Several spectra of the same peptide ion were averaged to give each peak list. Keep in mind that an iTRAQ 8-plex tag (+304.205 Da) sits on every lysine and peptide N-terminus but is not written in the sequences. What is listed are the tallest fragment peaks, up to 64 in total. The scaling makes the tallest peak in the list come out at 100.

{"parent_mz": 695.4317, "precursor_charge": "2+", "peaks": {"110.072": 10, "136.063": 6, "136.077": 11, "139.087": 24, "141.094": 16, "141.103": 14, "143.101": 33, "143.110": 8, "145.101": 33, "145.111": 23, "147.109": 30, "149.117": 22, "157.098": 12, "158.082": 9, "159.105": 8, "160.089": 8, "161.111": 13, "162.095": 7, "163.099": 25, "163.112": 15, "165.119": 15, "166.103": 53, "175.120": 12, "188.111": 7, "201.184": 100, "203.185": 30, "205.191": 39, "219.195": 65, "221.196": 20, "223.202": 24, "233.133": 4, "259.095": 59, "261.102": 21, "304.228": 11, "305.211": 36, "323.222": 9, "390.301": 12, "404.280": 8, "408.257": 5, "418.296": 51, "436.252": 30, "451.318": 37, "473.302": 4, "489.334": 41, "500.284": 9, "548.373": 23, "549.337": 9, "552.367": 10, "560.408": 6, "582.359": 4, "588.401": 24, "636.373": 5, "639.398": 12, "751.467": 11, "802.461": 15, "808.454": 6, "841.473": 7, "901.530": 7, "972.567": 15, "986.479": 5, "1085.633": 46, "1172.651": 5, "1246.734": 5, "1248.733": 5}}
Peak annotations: y1 at 451.32, y2 at 552.37, y3 at 639.40, y4 at 802.46, y5 at 901.53, y6 at 972.57, b1 at 418.30, b2 at 489.33, b3 at 588.40, b4 at 751.47, a1 at 390.30, a3 at 560.41, imm. Y at 136.08, whole tag at 305.21
Likeliest peptide: LAVYSTK
Confidence: firm
Theoretical neutral mass: 1388.8489 Da
Backbone bonds with an ion: 6 of 6
From protein: D-lactate dehydrogenase (ldhA, P52643)
Residues whose order the peaks leave open: none

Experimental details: Source organism: Escherichia coli. Method used for fragmentation: HCD.